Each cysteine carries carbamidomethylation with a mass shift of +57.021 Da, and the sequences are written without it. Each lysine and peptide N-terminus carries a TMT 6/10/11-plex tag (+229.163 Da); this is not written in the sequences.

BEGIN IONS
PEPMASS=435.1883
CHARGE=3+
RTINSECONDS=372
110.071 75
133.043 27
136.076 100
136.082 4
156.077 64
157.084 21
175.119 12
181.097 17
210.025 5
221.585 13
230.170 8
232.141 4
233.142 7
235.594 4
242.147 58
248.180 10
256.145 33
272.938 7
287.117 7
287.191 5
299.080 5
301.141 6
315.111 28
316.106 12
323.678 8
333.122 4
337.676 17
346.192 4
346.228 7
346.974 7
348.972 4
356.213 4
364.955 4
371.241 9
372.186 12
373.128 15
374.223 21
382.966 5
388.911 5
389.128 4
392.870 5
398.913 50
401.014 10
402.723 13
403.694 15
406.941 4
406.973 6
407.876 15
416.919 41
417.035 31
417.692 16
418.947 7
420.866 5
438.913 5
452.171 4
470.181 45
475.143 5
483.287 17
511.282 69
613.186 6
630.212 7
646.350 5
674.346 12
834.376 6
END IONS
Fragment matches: immonium H 110.071, immonium C(cam) 133.043, immonium Y 136.076, y(1)+ 156.077, cleaved tag 230.170, y(4)++ 235.594, b(3)++ 256.145, b(1)+ 287.191, int. CPG 315.111, y(2)+ 316.106, b(4)++ 337.676, a(2)+ 346.228, b(2)-H2O+ 356.213, y(3)+ 373.128, b(2)+ 374.223, b(5)++ 417.692, y(4)-H2O+ 452.171, y(4)+ 470.181, int. CPGC 475.143, a(3)+ 483.287, b(3)+ 511.282, y(5)+ 630.212, a(4)+ 646.350, b(4)+ 674.346, b(5)+ 834.376
Possible peptides:
1. GSHYCPGCH (0.99)
Molecular formula: C51[13C]4H79N16[15N]O16S2
Monoisotopic mass: 1302.5437 Da
Explained intensity: 57%
Cleavages seen: 8 of 8
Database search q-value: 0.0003
Protein: 2-oxoglutarate oxidoreductase (DQK91_04190, A0A6P1ZN89)
Observed mass: 1302.543 Da
Termini: one end was not made by the enzyme
Residues the ladder does not order: none

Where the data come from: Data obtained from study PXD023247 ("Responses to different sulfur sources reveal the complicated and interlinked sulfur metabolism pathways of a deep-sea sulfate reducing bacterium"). The analysed material came from Oceanidesulfovibrio marinus. The protease used was trypsin. The instrument in this experiment was Q Exactive Plus; ions were fragmented by HCD.